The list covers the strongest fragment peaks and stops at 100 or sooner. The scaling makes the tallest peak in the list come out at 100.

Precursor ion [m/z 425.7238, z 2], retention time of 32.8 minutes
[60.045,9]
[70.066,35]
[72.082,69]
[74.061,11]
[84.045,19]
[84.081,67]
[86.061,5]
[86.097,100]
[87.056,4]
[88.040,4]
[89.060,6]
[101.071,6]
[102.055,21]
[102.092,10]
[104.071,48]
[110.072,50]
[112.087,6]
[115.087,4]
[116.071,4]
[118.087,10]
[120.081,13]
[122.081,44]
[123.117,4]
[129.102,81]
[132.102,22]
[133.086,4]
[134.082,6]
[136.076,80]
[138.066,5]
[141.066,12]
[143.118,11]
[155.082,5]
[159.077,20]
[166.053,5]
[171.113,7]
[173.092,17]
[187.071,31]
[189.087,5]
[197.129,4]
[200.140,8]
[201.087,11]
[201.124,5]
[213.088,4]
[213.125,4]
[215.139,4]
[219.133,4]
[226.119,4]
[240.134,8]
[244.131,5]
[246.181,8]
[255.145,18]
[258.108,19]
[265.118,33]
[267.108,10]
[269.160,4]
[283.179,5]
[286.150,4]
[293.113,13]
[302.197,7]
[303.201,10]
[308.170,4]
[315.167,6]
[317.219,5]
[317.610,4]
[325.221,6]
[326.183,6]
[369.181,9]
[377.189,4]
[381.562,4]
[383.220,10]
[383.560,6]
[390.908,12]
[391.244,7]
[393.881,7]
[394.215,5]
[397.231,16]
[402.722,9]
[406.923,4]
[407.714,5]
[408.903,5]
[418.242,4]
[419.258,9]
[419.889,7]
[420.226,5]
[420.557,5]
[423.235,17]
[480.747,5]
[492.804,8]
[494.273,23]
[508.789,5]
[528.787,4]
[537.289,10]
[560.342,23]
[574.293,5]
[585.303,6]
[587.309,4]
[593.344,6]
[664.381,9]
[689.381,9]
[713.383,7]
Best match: GEAVAPAHV (near certain, 99%)
Modifications: none; Molecular formula: C37H59N11O12; Precursor mass error: -1.7 ppm; Matched intensity: 27%; Cleavages seen: 7 of 8; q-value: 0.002; Taxon: Homo sapiens; Precursor neutral mass: 849.433 Da; Stretches of unproven order: G1-E2
Peak identities:
- 70.066: imm(P)
- 72.082: imm(V)
- 84.045: imm(E-H2O)
- 102.055: imm(E)
- 110.072: imm(H)
- 118.087: y1
- 159.077: a2
- 187.071: b2
- 240.134: int APA
- 255.145: y2
- 258.108: b3
- 308.170: y3-H2O
- 326.183: y3
- 423.235: y4
- 494.273: y5
- 593.344: y6
- 664.381: y7

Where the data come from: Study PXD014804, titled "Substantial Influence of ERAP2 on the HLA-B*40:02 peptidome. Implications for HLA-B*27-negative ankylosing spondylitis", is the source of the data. Source organism: Homo sapiens. The sample: strain: HMy2.C1R transfected with HLA-B*40:02; material: B lymphoblastoid cells; extract: HLA class I-bound peptides (W6/32 immunoaffinity, acid elution). Enzyme: none (no digestion step). Fragmentation by HCD; spectra measured on Q Exactive.